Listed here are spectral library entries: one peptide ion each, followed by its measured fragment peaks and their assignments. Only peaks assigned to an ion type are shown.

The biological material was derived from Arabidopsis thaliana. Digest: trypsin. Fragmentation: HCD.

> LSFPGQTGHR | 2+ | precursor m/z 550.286
  110.071|8 = H immonium
  112.086|4 = R-NH3 immonium
  120.080|93 = F immonium
  127.086|2 = internal PG-CO
  155.081|6 = internal PG
  173.128|8 = a2
  175.118|25 = y1
  183.112|8 = b2-H2O
  201.123|12 = b2
  207.112|8 = internal SF-CO
  235.109|4 = internal SF
  283.139|6 = internal PGQ
  291.141|3 = y5-NH3²⁺
  330.182|5 = b3-H2O
  367.690|4 = y7-H2O²⁺
  368.181|9 = y7-NH3²⁺
  369.198|7 = y3
  376.694|44 = y7²⁺
  450.227|7 = y8²⁺
  470.245|13 = y4
  578.264|6 = internal PGQTGH
  598.305|7 = y5
  638.304|5 = y6-NH3
  655.325|40 = y6
  734.369|4 = y7-H2O
  735.354|8 = y7-NH3
  752.378|100 = y7
  899.446|11 = y8
  986.479|10 = y9
Estimated confidence: 0.99

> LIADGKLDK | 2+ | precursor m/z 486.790
  129.102|42 = y1-H2O
  130.086|8 = y1-NH3
  147.113|10 = y1
  157.134|5 = internal IA-CO
  185.129|3 = internal IA
  186.124|24 = internal GK
  187.072|2 = internal AD
  199.181|100 = a2
  201.123|8 = internal LD-CO
  227.175|20 = b2
  229.120|2 = internal LD
  262.140|10 = y2
  280.673|2 = y5²⁺
  299.206|2 = internal GKL
  300.155|3 = internal IAD
  301.152|4 = internal DGK
  372.189|7 = internal ADGK
  373.704|2 = y7²⁺
  375.225|17 = y3
  414.235|14 = internal DGKL
  430.248|2 = y8²⁺
  503.318|3 = y4
  560.340|27 = y5
  598.357|4 = b6
  675.368|18 = y6
  728.395|7 = y7-H2O
  746.404|75 = y7
  859.488|10 = y8
Estimated confidence: 0.99

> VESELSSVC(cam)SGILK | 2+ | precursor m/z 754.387
  129.102|8 = y1-H2O
  130.086|6 = y1-NH3
  133.043|3 = C(cam) immonium
  147.113|11 = y1
  189.087|14 = internal ES-CO
  199.071|11 = internal ES-H2O
  201.123|68 = a2
  215.139|5 = internal EL-CO
  217.082|38 = internal ES
  229.118|62 = b2
  243.134|5 = internal EL
  248.070|2 = internal C(cam)S
  258.146|4 = internal SGI
  260.197|14 = y2
  298.140|17 = b3-H2O
  305.092|9 = internal C(cam)SG
  312.156|7 = internal SEL-H2O
  316.151|17 = b3
  328.115|12 = internal ESE-H2O
  330.167|14 = internal SEL
  346.125|11 = internal ESE
  347.138|4 = internal SVC(cam)
  373.280|4 = y3
  417.200|7 = a4
  418.176|11 = internal C(cam)SGI
  427.183|12 = b4-H2O
  430.303|17 = y4
  445.194|7 = b4
  459.208|4 = internal ESEL
  517.335|24 = y5
  530.280|4 = a5
  540.263|3 = b5-H2O
  558.278|3 = b5
  645.303|3 = b6
  660.342|3 = y6-NH3
  677.367|43 = y6
  776.432|19 = y7
  863.465|43 = y8
  932.484|5 = y9-H2O
  950.497|100 = y9
  1045.563|4 = y10-H2O
  1063.581|39 = y10
  1174.614|3 = y11-H2O
  1192.619|10 = y11
  1279.652|40 = y12
  1390.693|3 = y13-H2O
  1408.700|3 = y13
Estimated confidence: 0.99